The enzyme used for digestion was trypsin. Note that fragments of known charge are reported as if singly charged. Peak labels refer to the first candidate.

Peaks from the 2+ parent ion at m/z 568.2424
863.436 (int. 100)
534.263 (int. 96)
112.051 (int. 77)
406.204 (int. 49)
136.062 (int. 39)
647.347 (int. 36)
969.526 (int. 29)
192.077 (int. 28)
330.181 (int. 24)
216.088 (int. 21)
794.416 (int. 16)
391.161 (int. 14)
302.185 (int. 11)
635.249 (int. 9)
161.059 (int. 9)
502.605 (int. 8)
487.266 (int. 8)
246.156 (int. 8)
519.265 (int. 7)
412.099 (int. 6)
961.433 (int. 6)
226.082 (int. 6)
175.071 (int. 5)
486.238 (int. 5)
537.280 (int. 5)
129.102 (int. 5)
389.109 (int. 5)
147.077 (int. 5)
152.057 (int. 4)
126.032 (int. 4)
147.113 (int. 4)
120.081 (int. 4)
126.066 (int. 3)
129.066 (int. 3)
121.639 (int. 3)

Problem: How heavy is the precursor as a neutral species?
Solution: 1134.470 Da, the result of (m/z minus 1.00728) times 2.

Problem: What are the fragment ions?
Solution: 120.08: Imm-F; 147.08: a2; 175.07: b2; 391.16: b4-H3PO4; 406.20: y4; 534.26: y5; 647.35: y6; 794.42: y7; 863.44: y8-H3PO4

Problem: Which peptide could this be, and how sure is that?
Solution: SSS[Phospho]FIQGSSR
Reliability: highly likely, 95%

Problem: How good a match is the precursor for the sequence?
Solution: With a calculated m/z of 568.2426, the error comes to -0.4 ppm.

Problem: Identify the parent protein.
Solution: SH3 domain-containing protein (A0A913YLY8), residues 1037 to 1046 (other genes whose proteins hold it: 1).

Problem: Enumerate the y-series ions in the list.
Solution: y4, y5, y6 and y7.

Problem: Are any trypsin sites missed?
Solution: None.